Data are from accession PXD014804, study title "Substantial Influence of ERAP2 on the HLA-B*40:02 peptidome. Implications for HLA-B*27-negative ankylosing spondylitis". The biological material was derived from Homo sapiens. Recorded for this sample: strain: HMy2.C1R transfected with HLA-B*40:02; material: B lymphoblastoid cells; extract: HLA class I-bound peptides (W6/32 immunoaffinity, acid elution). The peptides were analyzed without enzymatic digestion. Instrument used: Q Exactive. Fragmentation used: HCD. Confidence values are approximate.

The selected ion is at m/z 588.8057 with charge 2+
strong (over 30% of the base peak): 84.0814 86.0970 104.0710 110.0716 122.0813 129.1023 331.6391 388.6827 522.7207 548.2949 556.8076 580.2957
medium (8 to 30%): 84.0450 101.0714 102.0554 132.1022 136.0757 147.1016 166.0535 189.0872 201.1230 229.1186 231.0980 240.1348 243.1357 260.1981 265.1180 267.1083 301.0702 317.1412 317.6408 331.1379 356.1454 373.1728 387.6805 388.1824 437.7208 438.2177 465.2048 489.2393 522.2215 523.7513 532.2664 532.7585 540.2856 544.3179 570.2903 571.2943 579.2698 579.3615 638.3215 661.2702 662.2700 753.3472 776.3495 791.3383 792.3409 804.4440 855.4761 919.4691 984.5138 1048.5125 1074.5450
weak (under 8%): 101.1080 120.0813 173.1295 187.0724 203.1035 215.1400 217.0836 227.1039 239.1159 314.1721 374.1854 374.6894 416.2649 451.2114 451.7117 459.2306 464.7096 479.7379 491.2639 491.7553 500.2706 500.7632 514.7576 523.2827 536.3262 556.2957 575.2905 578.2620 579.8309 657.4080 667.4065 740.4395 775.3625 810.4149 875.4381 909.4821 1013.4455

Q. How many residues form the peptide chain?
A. It contains 9 residues.

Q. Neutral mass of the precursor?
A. 1175.597 Da; that is (m/z − 1.00728) times 2.

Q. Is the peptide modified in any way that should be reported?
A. Yes, this peptide has oxidation on M4.

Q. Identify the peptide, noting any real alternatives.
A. KEDM[+15.9949]LQRQL
Confidence in the match: 0.99
Alternatives: none

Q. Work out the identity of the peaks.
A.
m/z 84.05: imm(E-H2O)
m/z 84.08: imm(K-NH3)
m/z 86.10: imm(L/I)
m/z 101.07: imm(Q)
m/z 101.11: a1+
m/z 102.06: imm(E)
m/z 132.10: y1+
m/z 240.13: b2-H2O+
m/z 243.14: y2-NH3+
m/z 356.15: b3-NH3+
m/z 373.17: b3+
m/z 416.26: y3+
m/z 459.23: b7++
m/z 544.32: y4+
m/z 556.81: precursor-CH4SO++
m/z 580.30: precursor-NH3++
m/z 657.41: y5+
m/z 740.44: y6-CH4SO+
m/z 804.44: y6+
m/z 855.48: y7-CH4SO+
m/z 919.47: y7+
m/z 984.51: y8-CH4SO+
m/z 1048.51: y8+

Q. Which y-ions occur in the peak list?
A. y1, y3, y4, y5, y6, y7 and y8.

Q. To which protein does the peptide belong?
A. Rho guanine nucleotide exchange factor 18 (ARHGEF18, Q6ZSZ5), residues 677 to 685.

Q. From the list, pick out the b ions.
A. b3 and b7.